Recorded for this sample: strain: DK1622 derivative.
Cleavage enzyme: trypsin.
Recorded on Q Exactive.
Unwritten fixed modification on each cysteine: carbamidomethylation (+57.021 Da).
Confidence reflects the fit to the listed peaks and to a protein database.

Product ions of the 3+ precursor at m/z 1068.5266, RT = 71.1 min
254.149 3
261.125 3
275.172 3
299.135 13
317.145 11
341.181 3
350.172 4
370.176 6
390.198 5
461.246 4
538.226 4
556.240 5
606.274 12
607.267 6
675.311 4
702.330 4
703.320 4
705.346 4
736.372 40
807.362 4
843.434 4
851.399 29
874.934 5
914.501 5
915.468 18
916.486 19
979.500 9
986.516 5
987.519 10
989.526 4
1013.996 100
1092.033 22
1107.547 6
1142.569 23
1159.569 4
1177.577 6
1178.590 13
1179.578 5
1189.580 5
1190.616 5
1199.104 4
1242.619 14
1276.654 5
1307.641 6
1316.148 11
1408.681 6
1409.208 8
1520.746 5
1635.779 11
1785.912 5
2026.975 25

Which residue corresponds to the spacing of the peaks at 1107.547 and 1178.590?
The two peaks differ by 71.043; this matches alanine (A), residue mass 71.037.

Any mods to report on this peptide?
No.

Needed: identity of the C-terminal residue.
Arginine, R.

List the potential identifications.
{"TNTAGQFSLTGVPTGSYTLEAQKDGFATGQR": "99%"}

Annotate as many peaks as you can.
254.149 → int(GVP)
299.135 → b3-H2O
317.145 → b3
370.176 → b4-H2O
461.246 → y4
556.240 → b6-NH3
607.267 → int(PTGSYT)
702.330 → b7-H2O
736.372 → y7
807.362 → b8
851.399 → y8
979.500 → y9
1013.996 → y19 2+
1092.033 → y21 2+
1107.547 → y10
1142.569 → y22 2+
1159.569 → b12-H2O
1177.577 → b12
1178.590 → y11
1199.104 → y23 2+
1242.619 → y24 2+
1307.641 → y12
1316.148 → y25 2+
1408.681 → y27 2+
2026.975 → y19

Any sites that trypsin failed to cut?
The missed-cleavage count is 1, with no cut after K23.

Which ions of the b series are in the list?
b3, b8 and b12.

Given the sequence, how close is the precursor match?
Using the theoretical m/z of 1068.5250, one obtains an error of +1.5 ppm.

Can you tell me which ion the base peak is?
m/z 1013.996 is due to y19 2+, that is, the last 19 residues (PTGSYTLEAQKDGFATGQR), charge 2+.